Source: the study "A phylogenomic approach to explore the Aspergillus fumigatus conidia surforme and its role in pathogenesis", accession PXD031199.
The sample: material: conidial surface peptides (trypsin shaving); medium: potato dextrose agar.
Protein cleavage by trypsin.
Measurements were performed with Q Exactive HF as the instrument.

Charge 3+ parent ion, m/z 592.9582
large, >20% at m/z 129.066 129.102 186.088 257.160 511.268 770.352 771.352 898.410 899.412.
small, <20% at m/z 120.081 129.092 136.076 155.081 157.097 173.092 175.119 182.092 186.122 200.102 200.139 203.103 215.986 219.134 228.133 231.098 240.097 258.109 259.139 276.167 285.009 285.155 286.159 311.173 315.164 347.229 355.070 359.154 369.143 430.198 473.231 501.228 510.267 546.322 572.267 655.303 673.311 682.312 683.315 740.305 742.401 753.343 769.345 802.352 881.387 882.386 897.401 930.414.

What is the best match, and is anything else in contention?
#1 KGEGEATEQATEQAKLS 99%

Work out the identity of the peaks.
771.352,b15-NH3^2+
501.228,b5
655.303,b7-H2O
572.267,b6
802.352,b8
673.311,b7
347.229,y3
240.097,int GEA-H2O
258.109,int GEA
359.154,int TEQ
930.414,b9
219.134,y2
473.231,a5
186.122,b2
315.164,b3
546.322,y5

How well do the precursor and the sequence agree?
Computed m/z 592.9585, giving -0.5 ppm error.